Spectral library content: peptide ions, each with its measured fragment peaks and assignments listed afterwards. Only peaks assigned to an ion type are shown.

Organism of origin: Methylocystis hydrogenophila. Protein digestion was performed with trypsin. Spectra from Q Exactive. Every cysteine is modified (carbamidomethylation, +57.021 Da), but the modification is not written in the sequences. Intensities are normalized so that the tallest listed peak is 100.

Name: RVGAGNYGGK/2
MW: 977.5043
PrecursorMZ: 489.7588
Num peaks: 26
72.081 18 V immonium
84.081 75 K-NH3 immonium
87.056 4 N immonium
101.107 11 K immonium
112.087 3 R-NH3 immonium
129.102 100 y_1-H2O
130.086 36 y_1-NH3
136.076 46 Y immonium
147.113 58 y_1
186.124 19 y_2-H2O
187.108 3 y_2-NH3
204.134 52 y_2
261.156 49 y_3
424.219 16 y_4
480.758 19 precursor-H2O^2+
481.247 56 precursor-NH3^2+
538.278 4 b_6-NH3
555.300 49 b_6
690.368 27 a_7
718.361 16 b_7
723.346 6 y_8
747.391 5 a_8
775.385 43 b_8
804.412 15 a_9
822.413 4 y_9
832.407 43 b_9
Probability correct: 99%

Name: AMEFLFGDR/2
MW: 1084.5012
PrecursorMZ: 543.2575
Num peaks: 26
84.045 10 E-H2O immonium
86.097 86 L/I immonium
102.055 13 E immonium
104.053 10 M immonium
112.087 4 R-NH3 immonium
120.081 30 F immonium
158.093 4 y_1-NH3
175.090 100 a_2
175.119 43 y_1
203.085 54 b_2
233.096 4 int ME-CO
249.123 8 int EF-CO
261.090 13 int ME
277.118 8 int EF
332.127 22 b_3
347.167 32 y_3
372.192 5 int EFL-H2O
390.202 4 int EFL
408.157 4 int MEF
477.211 6 y_4-NH3
494.236 59 y_4
574.274 7 b_5-H2O
607.320 46 y_5
754.388 67 y_6
865.419 11 y_7-H2O
883.431 74 y_7
Probability correct: 99%

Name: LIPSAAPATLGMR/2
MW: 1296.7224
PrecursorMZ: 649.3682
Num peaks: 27
104.053 2 M immonium
141.102 2 int AP-CO
157.097 14 int PS-CO
167.081 6 int PS-H2O
169.097 2 int AP
175.119 7 y_1
185.092 21 int PS
199.181 33 a_2
215.139 2 int TL
227.176 14 b_2
238.119 16 int PSA-H2O
256.129 36 int PSA
316.166 2 y_6-NH3^2+
327.167 40 int PSAA
363.180 2 y_3
373.205 9 y_7^2+
408.724 2 y_8^2+
440.252 2 int PATLG
476.264 2 y_4
527.278 3 y_11-H2O^2+
536.285 50 y_11^2+
577.312 2 y_5
745.403 100 y_7
816.440 19 y_8
887.476 25 y_9
974.510 31 y_10
1071.562 37 y_11
Probability correct: 99%